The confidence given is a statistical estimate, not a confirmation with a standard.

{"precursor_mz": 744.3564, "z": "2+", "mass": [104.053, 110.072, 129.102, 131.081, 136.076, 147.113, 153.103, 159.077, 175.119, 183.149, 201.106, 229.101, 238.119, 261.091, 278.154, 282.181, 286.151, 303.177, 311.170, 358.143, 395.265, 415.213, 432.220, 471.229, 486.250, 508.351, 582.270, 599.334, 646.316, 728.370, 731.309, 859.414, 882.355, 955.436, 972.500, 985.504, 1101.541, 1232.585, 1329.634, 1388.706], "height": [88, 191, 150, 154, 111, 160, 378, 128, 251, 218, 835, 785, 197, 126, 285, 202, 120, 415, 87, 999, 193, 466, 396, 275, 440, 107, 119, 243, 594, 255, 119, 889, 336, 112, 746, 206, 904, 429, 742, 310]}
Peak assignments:
104.053 Imm-M
110.072 Imm-H
129.102 y1-H2O
131.081 a2
147.113 y1
159.077 b2
201.106 int(PM-CO)
229.101 int(PM)
238.119 b3-H2O
261.091 int(ME)
278.154 y2
358.143 int(PME)
415.213 y3
471.229 int(PMEI)
486.250 y4
599.334 y5
728.370 y6
731.309 int(PMEIME)
859.414 y7
972.500 y8
1101.541 y9
1232.585 y10
1329.634 y11
Possible identities:
  ASPMEIMEIAHMK 99%
Intensity explained: 70% | Backbone bonds with an ion: 11 of 12 | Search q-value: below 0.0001 | Protein: Uncharacterized protein (NVIE_001850, A0A060HFK5) | Protein's organism: Nitrososphaera viennensis | Observed mass: 1486.698 Da | Order not fixed by the main ion series: A1-S2

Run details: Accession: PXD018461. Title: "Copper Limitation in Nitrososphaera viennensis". This one is from Nitrososphaera viennensis EN76. Digestion protease: trypsin. Data acquired on Q Exactive Plus. Fragment peaks have been charge-reduced to 1+ wherever their charge could be determined.